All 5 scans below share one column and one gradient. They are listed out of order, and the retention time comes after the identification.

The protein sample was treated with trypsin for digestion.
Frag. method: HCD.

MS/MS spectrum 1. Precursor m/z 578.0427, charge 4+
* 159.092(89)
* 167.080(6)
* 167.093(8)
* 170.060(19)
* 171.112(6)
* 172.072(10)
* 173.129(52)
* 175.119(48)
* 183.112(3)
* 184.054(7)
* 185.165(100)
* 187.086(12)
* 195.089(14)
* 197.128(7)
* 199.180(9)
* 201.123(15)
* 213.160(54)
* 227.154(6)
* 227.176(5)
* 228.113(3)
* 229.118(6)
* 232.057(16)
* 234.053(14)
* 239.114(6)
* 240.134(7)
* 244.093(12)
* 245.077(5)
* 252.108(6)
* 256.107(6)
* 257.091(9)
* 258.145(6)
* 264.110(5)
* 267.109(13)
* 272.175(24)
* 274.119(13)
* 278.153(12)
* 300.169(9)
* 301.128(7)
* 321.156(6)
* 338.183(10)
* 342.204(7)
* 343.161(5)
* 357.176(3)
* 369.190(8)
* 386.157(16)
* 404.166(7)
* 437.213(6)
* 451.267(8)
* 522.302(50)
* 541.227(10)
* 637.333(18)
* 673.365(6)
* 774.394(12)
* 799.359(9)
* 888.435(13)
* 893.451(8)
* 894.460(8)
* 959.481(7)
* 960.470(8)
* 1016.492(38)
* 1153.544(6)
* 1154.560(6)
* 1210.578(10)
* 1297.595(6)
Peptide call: VIIWSLGNESGHGANHDALYR
Match probability: 99%
Alternatives: -
Annotated peaks:
* 159.092(89) = immonium W
* 167.080(6) = n/a
* 167.093(8) = int. GH-CO
* 170.060(19) = n/a
* 171.112(6) = int. LG
* 172.072(10) = int. GN
* 173.129(52) = int. SL-CO
* 175.119(48) = y1
* 183.112(3) = int. SL-H2O
* 184.054(7) = n/a
* 185.165(100) = a2
* 187.086(12) = n/a
* 195.089(14) = int. GH
* 197.128(7) = n/a
* 199.180(9) = int. II-CO
* 201.123(15) = int. SL
* 213.160(54) = b2
* 227.154(6) = n/a
* 227.176(5) = int. II
* 228.113(3) = n/a
* 229.118(6) = n/a
* 232.057(16) = n/a
* 234.053(14) = n/a
* 239.114(6) = n/a
* 240.134(7) = int. SLG-H2O
* 244.093(12) = int. NE
* 245.077(5) = n/a
* 252.108(6) = int. NH
* 256.107(6) = int. WS-H2O
* 257.091(9) = n/a
* 258.145(6) = int. SLG
* 264.110(5) = n/a
* 267.109(13) = n/a
* 272.175(24) = int. IW-CO
* 274.119(13) = int. WS
* 278.153(12) = n/a
* 300.169(9) = int. IW
* 301.128(7) = n/a
* 321.156(6) = y2-NH3
* 338.183(10) = y2
* 342.204(7) = n/a
* 343.161(5) = n/a
* 357.176(3) = n/a
* 369.190(8) = n/a
* 386.157(16) = n/a
* 404.166(7) = n/a
* 437.213(6) = int. HDAL
* 451.267(8) = y3
* 522.302(50) = y4
* 541.227(10) = n/a
* 637.333(18) = y5
* 673.365(6) = n/a
* 774.394(12) = y6
* 799.359(9) = y15(2+)
* 888.435(13) = y7
* 893.451(8) = n/a
* 894.460(8) = n/a
* 959.481(7) = y8
* 960.470(8) = n/a
* 1016.492(38) = y9
* 1153.544(6) = y10
* 1154.560(6) = n/a
* 1210.578(10) = y11
* 1297.595(6) = y12
RT: 22.1 min

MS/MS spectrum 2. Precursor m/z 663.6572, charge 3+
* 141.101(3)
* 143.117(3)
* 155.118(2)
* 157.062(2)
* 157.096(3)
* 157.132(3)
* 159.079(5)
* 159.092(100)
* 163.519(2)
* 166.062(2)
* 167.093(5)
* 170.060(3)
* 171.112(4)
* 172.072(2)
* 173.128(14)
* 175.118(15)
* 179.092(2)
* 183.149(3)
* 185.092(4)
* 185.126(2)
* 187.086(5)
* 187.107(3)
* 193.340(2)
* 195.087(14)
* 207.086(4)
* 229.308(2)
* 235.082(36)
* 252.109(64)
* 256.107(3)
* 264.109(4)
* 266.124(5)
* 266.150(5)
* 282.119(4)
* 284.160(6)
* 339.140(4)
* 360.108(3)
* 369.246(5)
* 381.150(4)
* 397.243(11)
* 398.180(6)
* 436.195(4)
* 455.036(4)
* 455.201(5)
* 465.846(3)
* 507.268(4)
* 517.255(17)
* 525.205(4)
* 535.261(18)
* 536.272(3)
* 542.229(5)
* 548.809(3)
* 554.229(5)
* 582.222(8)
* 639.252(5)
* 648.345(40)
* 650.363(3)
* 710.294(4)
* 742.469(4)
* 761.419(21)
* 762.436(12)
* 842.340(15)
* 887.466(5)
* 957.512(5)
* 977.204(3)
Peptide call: NHPSVIIWSLGNESGHGAN
Match probability: 99%
Alternatives: -
Annotated peaks:
* 141.101(3) = n/a
* 143.117(3) = int. LG-CO
* 155.118(2) = n/a
* 157.062(2) = n/a
* 157.096(3) = int. PS-CO
* 157.132(3) = n/a
* 159.079(5) = n/a
* 159.092(100) = immonium W
* 163.519(2) = n/a
* 166.062(2) = n/a
* 167.093(5) = int. GH-CO
* 170.060(3) = n/a
* 171.112(4) = int. LG
* 172.072(2) = int. GN
* 173.128(14) = n/a
* 175.118(15) = n/a
* 179.092(2) = n/a
* 183.149(3) = n/a
* 185.092(4) = int. PS
* 185.126(2) = n/a
* 187.086(5) = n/a
* 187.107(3) = int. SV
* 193.340(2) = n/a
* 195.087(14) = int. GH
* 207.086(4) = n/a
* 229.308(2) = n/a
* 235.082(36) = b2-NH3
* 252.109(64) = b2
* 256.107(3) = n/a
* 264.109(4) = int. SGH-H2O
* 266.124(5) = int. HGA
* 266.150(5) = int. PSV-H2O
* 282.119(4) = int. SGH
* 284.160(6) = int. PSV
* 339.140(4) = int. SGHG
* 360.108(3) = n/a
* 369.246(5) = n/a
* 381.150(4) = y4-NH3
* 397.243(11) = int. PSVI
* 398.180(6) = y4
* 436.195(4) = b4
* 455.036(4) = n/a
* 455.201(5) = y5
* 465.846(3) = n/a
* 507.268(4) = a5
* 517.255(17) = b5-H2O
* 525.205(4) = y6-NH3
* 535.261(18) = b5
* 536.272(3) = n/a
* 542.229(5) = y6
* 548.809(3) = n/a
* 554.229(5) = n/a
* 582.222(8) = n/a
* 639.252(5) = n/a
* 648.345(40) = b6
* 650.363(3) = n/a
* 710.294(4) = n/a
* 742.469(4) = n/a
* 761.419(21) = b7
* 762.436(12) = n/a
* 842.340(15) = y9
* 887.466(5) = n/a
* 957.512(5) = n/a
* 977.204(3) = n/a
RT: 22.7 min

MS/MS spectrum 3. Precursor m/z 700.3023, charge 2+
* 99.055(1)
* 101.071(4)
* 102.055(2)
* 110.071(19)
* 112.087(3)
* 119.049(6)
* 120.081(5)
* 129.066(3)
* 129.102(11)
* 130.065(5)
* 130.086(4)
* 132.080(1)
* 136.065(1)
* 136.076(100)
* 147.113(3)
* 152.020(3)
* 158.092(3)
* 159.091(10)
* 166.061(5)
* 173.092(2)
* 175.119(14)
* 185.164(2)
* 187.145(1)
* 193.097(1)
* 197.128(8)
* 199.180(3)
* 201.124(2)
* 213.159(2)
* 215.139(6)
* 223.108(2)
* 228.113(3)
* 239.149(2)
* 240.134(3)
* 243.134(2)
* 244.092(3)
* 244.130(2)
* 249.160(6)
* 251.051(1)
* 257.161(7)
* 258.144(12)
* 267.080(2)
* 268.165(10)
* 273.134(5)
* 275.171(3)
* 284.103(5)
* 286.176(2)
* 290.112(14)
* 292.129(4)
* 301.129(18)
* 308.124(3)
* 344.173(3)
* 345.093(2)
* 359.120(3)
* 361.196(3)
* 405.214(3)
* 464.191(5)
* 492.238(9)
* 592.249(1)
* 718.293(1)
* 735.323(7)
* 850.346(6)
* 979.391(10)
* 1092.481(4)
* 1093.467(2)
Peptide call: GSYLEDQDMWR
Match probability: 99%
Alternatives: -
Annotated peaks:
* 99.055(1) = n/a
* 101.071(4) = immonium Q
* 102.055(2) = immonium E
* 110.071(19) = n/a
* 112.087(3) = immonium R-NH3
* 119.049(6) = n/a
* 120.081(5) = n/a
* 129.066(3) = n/a
* 129.102(11) = n/a
* 130.065(5) = n/a
* 130.086(4) = n/a
* 132.080(1) = n/a
* 136.065(1) = n/a
* 136.076(100) = immonium Y
* 147.113(3) = n/a
* 152.020(3) = n/a
* 158.092(3) = y1-NH3
* 159.091(10) = immonium W
* 166.061(5) = n/a
* 173.092(2) = n/a
* 175.119(14) = y1
* 185.164(2) = n/a
* 187.145(1) = n/a
* 193.097(1) = n/a
* 197.128(8) = n/a
* 199.180(3) = n/a
* 201.124(2) = n/a
* 213.159(2) = n/a
* 215.139(6) = int. LE-CO
* 223.108(2) = n/a
* 228.113(3) = n/a
* 239.149(2) = n/a
* 240.134(3) = n/a
* 243.134(2) = int. LE
* 244.092(3) = int. DQ
* 244.130(2) = n/a
* 249.160(6) = n/a
* 251.051(1) = n/a
* 257.161(7) = n/a
* 258.144(12) = n/a
* 267.080(2) = n/a
* 268.165(10) = n/a
* 273.134(5) = n/a
* 275.171(3) = n/a
* 284.103(5) = n/a
* 286.176(2) = n/a
* 290.112(14) = b3-H2O
* 292.129(4) = n/a
* 301.129(18) = n/a
* 308.124(3) = b3
* 344.173(3) = y2-NH3
* 345.093(2) = n/a
* 359.120(3) = int. DQD
* 361.196(3) = y2
* 405.214(3) = n/a
* 464.191(5) = n/a
* 492.238(9) = y3
* 592.249(1) = n/a
* 718.293(1) = y5-NH3
* 735.323(7) = y5
* 850.346(6) = y6
* 979.391(10) = y7
* 1092.481(4) = y8
* 1093.467(2) = n/a
RT: 22.8 min

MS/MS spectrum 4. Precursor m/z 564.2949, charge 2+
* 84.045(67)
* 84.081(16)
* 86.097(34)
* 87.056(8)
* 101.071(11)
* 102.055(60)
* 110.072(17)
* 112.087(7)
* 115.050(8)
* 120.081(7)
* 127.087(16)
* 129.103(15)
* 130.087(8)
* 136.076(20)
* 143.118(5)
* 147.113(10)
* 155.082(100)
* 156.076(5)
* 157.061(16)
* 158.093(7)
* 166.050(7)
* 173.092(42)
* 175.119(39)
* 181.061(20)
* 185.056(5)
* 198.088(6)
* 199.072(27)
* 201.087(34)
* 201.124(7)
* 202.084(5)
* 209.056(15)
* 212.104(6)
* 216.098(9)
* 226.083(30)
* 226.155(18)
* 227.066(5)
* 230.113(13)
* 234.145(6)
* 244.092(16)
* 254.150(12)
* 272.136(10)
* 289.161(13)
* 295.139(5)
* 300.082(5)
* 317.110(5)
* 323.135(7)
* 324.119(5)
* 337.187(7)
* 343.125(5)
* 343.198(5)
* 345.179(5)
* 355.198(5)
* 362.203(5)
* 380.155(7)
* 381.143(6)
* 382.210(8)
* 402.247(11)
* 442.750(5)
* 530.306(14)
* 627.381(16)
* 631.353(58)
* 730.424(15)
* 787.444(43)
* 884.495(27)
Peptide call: ENPGVTQLNR
Match probability: 99%
Alternatives: -
Annotated peaks:
* 84.045(67) = immonium E-H2O
* 84.081(16) = n/a
* 86.097(34) = immonium L/I
* 87.056(8) = immonium N
* 101.071(11) = immonium Q
* 102.055(60) = a1
* 110.072(17) = n/a
* 112.087(7) = immonium R-NH3
* 115.050(8) = n/a
* 120.081(7) = n/a
* 127.087(16) = int. PG-CO
* 129.103(15) = n/a
* 130.087(8) = n/a
* 136.076(20) = n/a
* 143.118(5) = n/a
* 147.113(10) = n/a
* 155.082(100) = int. PG
* 156.076(5) = n/a
* 157.061(16) = n/a
* 158.093(7) = y1-NH3
* 166.050(7) = n/a
* 173.092(42) = n/a
* 175.119(39) = y1
* 181.061(20) = n/a
* 185.056(5) = n/a
* 198.088(6) = n/a
* 199.072(27) = n/a
* 201.087(34) = n/a
* 201.124(7) = int. VT
* 202.084(5) = n/a
* 209.056(15) = n/a
* 212.104(6) = int. NP
* 216.098(9) = a2
* 226.083(30) = b2-H2O
* 226.155(18) = n/a
* 227.066(5) = b2-NH3
* 230.113(13) = int. TQ
* 234.145(6) = n/a
* 244.092(16) = b2
* 254.150(12) = int. PGV
* 272.136(10) = y2-NH3
* 289.161(13) = y2
* 295.139(5) = n/a
* 300.082(5) = n/a
* 317.110(5) = n/a
* 323.135(7) = b3-H2O
* 324.119(5) = b3-NH3
* 337.187(7) = n/a
* 343.125(5) = n/a
* 343.198(5) = int. TQL
* 345.179(5) = n/a
* 355.198(5) = int. PGVT
* 362.203(5) = n/a
* 380.155(7) = b4-H2O
* 381.143(6) = b4-NH3
* 382.210(8) = n/a
* 402.247(11) = y3
* 442.750(5) = y8(2+)
* 530.306(14) = y4
* 627.381(16) = n/a
* 631.353(58) = y5
* 730.424(15) = y6
* 787.444(43) = y7
* 884.495(27) = y8
RT: 14.2 min

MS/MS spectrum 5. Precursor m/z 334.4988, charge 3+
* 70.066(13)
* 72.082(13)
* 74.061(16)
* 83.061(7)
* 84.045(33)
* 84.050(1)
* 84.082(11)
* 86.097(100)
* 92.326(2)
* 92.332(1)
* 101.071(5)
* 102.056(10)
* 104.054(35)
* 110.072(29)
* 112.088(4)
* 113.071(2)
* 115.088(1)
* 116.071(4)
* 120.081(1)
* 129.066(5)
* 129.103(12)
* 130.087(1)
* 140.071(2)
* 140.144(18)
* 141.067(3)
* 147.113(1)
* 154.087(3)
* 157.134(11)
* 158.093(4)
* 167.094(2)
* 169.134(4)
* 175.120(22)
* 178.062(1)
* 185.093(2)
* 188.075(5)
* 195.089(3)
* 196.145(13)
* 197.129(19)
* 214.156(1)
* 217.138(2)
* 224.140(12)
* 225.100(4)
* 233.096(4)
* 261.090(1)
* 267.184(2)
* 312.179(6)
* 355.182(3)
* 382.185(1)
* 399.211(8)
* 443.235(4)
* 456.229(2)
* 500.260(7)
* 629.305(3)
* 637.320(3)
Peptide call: QLMETSHR
Match probability: 99%
Alternatives: -
Annotated peaks:
* 70.066(13) = n/a
* 72.082(13) = n/a
* 74.061(16) = immonium T
* 83.061(7) = n/a
* 84.045(33) = immonium E-H2O
* 84.050(1) = n/a
* 84.082(11) = n/a
* 86.097(100) = immonium L/I
* 92.326(2) = n/a
* 92.332(1) = n/a
* 101.071(5) = a1
* 102.056(10) = immonium E
* 104.054(35) = immonium M
* 110.072(29) = immonium H
* 112.088(4) = immonium R-NH3
* 113.071(2) = n/a
* 115.088(1) = n/a
* 116.071(4) = n/a
* 120.081(1) = n/a
* 129.066(5) = n/a
* 129.103(12) = n/a
* 130.087(1) = n/a
* 140.071(2) = n/a
* 140.144(18) = n/a
* 141.067(3) = n/a
* 147.113(1) = n/a
* 154.087(3) = n/a
* 157.134(11) = n/a
* 158.093(4) = y1-NH3
* 167.094(2) = n/a
* 169.134(4) = n/a
* 175.120(22) = y1
* 178.062(1) = n/a
* 185.093(2) = n/a
* 188.075(5) = n/a
* 195.089(3) = n/a
* 196.145(13) = n/a
* 197.129(19) = n/a
* 214.156(1) = a2
* 217.138(2) = n/a
* 224.140(12) = b2-H2O
* 225.100(4) = int. SH
* 233.096(4) = int. ME-CO
* 261.090(1) = int. ME
* 267.184(2) = n/a
* 312.179(6) = y2
* 355.182(3) = b3-H2O
* 382.185(1) = y3-NH3
* 399.211(8) = y3
* 443.235(4) = n/a
* 456.229(2) = n/a
* 500.260(7) = y4
* 629.305(3) = y5
* 637.320(3) = n/a
RT: 12.2 min